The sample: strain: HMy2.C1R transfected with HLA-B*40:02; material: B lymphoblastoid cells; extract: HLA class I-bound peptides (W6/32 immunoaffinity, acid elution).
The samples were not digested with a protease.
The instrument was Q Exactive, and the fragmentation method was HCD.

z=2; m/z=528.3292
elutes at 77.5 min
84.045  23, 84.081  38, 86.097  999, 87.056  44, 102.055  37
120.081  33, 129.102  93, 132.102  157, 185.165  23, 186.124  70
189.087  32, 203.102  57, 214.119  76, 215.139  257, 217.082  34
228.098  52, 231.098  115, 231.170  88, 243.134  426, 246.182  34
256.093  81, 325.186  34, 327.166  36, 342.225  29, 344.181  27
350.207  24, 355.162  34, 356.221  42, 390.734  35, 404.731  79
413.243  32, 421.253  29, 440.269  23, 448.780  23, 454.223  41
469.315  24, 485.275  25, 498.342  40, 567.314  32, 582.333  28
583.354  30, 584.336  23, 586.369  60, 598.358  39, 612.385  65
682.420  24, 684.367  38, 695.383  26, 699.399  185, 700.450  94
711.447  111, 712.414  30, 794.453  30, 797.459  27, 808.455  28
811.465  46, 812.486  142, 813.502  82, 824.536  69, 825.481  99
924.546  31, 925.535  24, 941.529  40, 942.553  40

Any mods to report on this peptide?
The answer is no.

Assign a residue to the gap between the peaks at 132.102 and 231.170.
For a gap of 99.068, the match is valine (V), with residue mass 99.068.

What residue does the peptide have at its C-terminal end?
Leucine or isoleucine, L/I.

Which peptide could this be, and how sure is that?
IEKNLINVL - 95%

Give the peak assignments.
- 84.045: immonium E-H2O
- 84.081: immonium K-NH3
- 86.097: immonium L/I
- 87.056: immonium N
- 102.055: immonium E
- 132.102: y1
- 186.124: internal-NV-CO
- 214.119: internal-NV
- 215.139: a2
- 231.170: y2
- 243.134: b2
- 356.221: b6^2+
- 404.731: b7-NH3^2+
- 413.243: b7^2+
- 469.315: internal-KNLI
- 485.275: b4
- 598.358: b5
- 711.447: b6
- 808.455: b7-NH3
- 825.481: b7
- 924.546: b8
- 925.535: y8-NH3
- 942.553: y8